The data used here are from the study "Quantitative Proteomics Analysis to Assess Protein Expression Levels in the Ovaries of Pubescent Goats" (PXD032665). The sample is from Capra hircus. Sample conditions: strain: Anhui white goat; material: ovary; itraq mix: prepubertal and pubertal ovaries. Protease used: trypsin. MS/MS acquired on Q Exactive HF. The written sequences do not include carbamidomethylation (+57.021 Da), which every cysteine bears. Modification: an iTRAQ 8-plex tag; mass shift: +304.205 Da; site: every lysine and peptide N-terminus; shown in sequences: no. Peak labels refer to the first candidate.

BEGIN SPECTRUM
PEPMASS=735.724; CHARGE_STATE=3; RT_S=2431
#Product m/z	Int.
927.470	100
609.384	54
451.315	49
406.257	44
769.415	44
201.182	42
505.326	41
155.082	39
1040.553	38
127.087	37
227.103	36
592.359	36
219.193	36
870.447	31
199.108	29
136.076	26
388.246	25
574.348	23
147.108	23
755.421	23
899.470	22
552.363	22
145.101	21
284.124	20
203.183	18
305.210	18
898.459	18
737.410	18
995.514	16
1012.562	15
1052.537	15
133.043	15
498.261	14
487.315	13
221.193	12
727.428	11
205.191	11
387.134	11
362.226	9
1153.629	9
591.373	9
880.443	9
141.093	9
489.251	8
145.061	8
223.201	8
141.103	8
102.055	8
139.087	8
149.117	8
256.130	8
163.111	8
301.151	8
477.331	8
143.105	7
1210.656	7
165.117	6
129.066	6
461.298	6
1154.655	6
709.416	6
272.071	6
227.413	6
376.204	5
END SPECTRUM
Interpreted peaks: 451.315 = y1, 552.363 = y2, 609.384 = y3, 769.415 = y4, 898.459 = y5, 995.514 = y6, 498.261 = y6²⁺, 1052.537 = y7, 406.257 = b1, 505.326 = b2, 592.359 = b3, 755.421 = b4, 870.447 = b5, 927.470 = b6, 1040.553 = b7, 1153.629 = b8, 1210.656 = b9, 591.373 = y3-H2O, 376.204 = y4-H2O²⁺, 880.443 = y5-H2O, 489.251 = y6-H2O²⁺, 487.315 = b2-H2O, 574.348 = b3-H2O, 737.410 = b4-H2O, 477.331 = a2, 727.428 = a4, 899.470 = a6, 1012.562 = a7, 127.087 = GP-CO internal, 155.082 = GP internal, 199.108 = PE-CO internal, 227.103 = PE internal, 284.124 = GPE internal, 387.134 = PEC internal, 102.055 = imm(E), 133.043 = imm(C(cam)), 136.076 = imm(Y), 305.210 = whole tag
Candidate: TVSYN[+0.9840]GILGPECGTK - very strong
Modifications: deamidation on N5
Intensity explained: 75%
Bond coverage: 14 of 14
Measured neutral mass: 2204.150 Da
Residues whose order the peaks leave open: none